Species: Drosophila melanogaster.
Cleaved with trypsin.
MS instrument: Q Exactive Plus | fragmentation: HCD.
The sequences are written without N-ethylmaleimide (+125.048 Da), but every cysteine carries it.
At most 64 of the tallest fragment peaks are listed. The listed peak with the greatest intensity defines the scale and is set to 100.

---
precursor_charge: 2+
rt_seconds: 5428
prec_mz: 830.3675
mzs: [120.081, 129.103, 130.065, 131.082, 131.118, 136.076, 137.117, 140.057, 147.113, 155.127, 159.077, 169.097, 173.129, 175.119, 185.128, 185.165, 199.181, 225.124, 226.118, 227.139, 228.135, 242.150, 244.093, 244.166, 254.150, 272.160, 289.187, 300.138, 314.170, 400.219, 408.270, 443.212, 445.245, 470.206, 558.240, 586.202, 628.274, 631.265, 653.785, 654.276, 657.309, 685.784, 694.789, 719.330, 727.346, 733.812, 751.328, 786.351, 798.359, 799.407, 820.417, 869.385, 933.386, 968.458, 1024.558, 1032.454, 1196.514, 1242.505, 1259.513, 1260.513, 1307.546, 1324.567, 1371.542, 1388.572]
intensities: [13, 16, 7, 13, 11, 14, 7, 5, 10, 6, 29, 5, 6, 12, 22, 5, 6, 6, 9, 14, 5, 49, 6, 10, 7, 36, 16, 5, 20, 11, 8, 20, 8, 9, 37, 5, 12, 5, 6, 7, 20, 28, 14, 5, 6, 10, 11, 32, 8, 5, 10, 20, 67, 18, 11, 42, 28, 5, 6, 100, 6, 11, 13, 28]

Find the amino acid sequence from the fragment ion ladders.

The precursor, m/z 830.3675 with charge state 2+, has neutral mass 1658.720 Da.

Here is the y series, read from the C-terminus and starting from water plus a proton (19.018):
y1 185.128: +166.110 = R(+10.01)
y2 314.170: +129.042 = E
y3 443.212: +129.042 = E
y4 558.240: +115.028 = D
y5 657.309: +99.069 = V
y6 786.351: +129.042 = E
y7 933.386: +147.035 = M(+15.99)
y8 1032.454: +99.068 = V
y9 1260.513: +228.059 = C(+125.05)
y10 1388.572: +128.059 = Q
Delta (MH+ - last y): 271.16 = a gap, left open

Here is the b series, read from the N-terminus and starting from a proton (1.007):
b2 159.077: +158.070 = a gap (could be A + S, or G + T, in either order)
b3 272.160: +113.083 = L/I
b4 400.219: +128.059 = Q
b5 628.274: +228.055 = C(+125.05)
b6 727.346: +99.072 = V

These singly charged ions give only part of the sequence: <158.070>LQCVM(ox)EVDEER(+10). Any L could be I.

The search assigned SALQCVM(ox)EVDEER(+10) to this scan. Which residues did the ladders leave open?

158.070: SA, 158.069 by calculation
Its calculated mass is 1658.716 Da, and the precursor gives 1658.720.

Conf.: very strong
Peaks accounted for:
mz,ion
1260.51,y9
933.39,y7
242.15,LQ internal
1032.45,y8
558.24,y4
272.16,b3
786.35,y6
159.08,b2
1196.51,y9-CH4SO
1388.57,y10
685.78,y10-H2O(2+)
185.13,y1
443.21,y3
869.39,y7-CH4SO
657.31,y5
314.17,y2
968.46,y8-CH4SO
694.79,y10(2+)
1371.54,y10-NH3
131.08,a2
628.27,b5
400.22,b4
751.33,y11(2+)
1324.57,y10-CH4SO
244.17,a3
470.21,LQC internal
254.15,b3-H2O
727.35,b6
719.33,y11-CH4SO(2+)
1242.51,y9-H2O